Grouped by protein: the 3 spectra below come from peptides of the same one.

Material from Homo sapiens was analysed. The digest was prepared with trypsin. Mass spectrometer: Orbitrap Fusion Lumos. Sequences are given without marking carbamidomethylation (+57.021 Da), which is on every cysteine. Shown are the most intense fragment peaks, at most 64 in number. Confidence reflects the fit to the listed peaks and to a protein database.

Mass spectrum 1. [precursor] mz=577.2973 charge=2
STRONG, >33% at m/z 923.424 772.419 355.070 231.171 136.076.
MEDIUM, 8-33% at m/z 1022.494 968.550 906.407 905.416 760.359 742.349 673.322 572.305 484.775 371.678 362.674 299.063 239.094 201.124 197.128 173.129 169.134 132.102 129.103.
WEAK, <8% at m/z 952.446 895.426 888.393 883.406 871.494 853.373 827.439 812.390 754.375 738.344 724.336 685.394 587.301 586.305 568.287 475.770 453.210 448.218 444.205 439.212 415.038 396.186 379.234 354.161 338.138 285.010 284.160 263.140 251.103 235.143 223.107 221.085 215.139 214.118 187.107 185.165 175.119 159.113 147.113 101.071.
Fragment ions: 101.071 Imm-Q | 132.102 y(1) | 136.076 Imm-Y | 223.107 SY-28 internal | 231.171 y(2) | 235.143 YV-28 internal | 251.103 SY internal | 263.140 YV internal | 371.678 b(8)-18(2+) | 453.210 b(9)-18(2+) | 673.322 b(7) | 742.349 b(8)-18 | 760.359 b(8) | 895.426 a(9) | 905.416 b(9)-18 | 906.407 b(9)-17 | 923.424 b(9) | 1022.494 b(10)
Candidate sequences:
* KQGGSQSSYVL (99%)

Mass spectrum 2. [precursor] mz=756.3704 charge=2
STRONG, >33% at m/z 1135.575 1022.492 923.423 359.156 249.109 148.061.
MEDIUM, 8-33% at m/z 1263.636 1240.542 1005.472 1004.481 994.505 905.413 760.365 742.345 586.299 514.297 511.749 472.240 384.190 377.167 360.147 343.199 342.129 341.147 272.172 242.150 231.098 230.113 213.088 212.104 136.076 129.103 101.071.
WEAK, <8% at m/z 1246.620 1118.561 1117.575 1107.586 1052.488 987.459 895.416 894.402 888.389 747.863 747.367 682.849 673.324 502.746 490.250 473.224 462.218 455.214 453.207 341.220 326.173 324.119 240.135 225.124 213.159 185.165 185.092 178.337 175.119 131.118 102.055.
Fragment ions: 101.071 Imm-Q | 102.055 Imm-E | 136.076 Imm-Y | 148.061 y(1) | 185.165 VL-28 internal | 212.104 QT-18 internal | 213.159 VL internal | 230.113 QT internal | 231.098 y(2)-18 | 240.135 b(2)-17 | 242.150 LQ internal | 249.109 y(2) | 341.220 VLQ internal | 343.199 LQT internal | 359.156 y(3)-18 | 377.167 y(3) | 453.207 b(9)-18(2+) | 462.218 b(9)(2+) | 472.240 y(4)-18 | 473.224 y(4)-17 | 490.250 y(4) | 502.746 b(10)-18(2+) | 511.749 b(10)(2+) | 586.299 b(6) | 673.324 b(7) | 682.849 b(13)(2+) | 742.345 b(8)-18 | 747.367 p-18(2+) | 747.863 p-17(2+) | 760.365 b(8) | 905.413 b(9)-18 | 923.423 b(9) | 1004.481 b(10)-18 | 1005.472 b(10)-17 | 1022.492 b(10) | 1107.586 a(11) | 1117.575 b(11)-18 | 1135.575 b(11) | 1246.620 b(12)-17 | 1263.636 b(12)
Candidate sequences:
* KQGGSQSSYVLQTE (99%)

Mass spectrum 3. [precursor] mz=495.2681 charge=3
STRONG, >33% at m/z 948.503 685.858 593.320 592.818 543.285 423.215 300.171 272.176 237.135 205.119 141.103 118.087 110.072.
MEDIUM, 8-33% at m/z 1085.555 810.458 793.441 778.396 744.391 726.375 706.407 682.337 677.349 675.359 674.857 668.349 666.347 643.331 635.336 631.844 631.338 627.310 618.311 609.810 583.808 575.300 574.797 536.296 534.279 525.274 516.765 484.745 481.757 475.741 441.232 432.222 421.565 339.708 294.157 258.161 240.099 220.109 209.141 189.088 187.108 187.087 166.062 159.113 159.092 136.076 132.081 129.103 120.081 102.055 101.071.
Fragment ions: 101.071 Imm-Q | 102.055 Imm-E | 110.072 Imm-H | 118.087 y(1) | 159.092 Imm-W | 187.108 y(2)-18 | 189.088 TS internal | 205.119 y(2) | 209.141 VH-28 internal | 237.135 VH internal | 272.176 a(2) | 294.157 VHG internal | 300.171 b(2) | 423.215 WVH internal | 534.279 y(10)-18(2+) | 536.296 b(4) | 543.285 y(10)(2+) | 583.808 y(11)-18(2+) | 592.818 y(11)(2+) | 593.320 b(5) | 631.338 b(11)-18(2+) | 631.844 b(11)-18(2+) iso1 | 674.857 b(12)-18(2+) | 675.359 b(12)-18(2+) iso1 | 677.349 y(12)-17(2+) | 685.858 y(12)(2+) | 706.407 b(6) | 778.396 y(7) | 793.441 b(7) | 948.503 y(9) | 1085.555 y(10)
Candidate sequences:
* LWVHGLSKEQTSV (99%)

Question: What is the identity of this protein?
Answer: Semenogelin-1 (SEMG1, P04279).

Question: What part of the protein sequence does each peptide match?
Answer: LWVHGLSKEQTSV (166-178), KQGGSQSSYVL (186-196), KQGGSQSSYVLQTE (186-199).

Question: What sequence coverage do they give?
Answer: The peptides include 27 of the 462 residues of the protein (6%).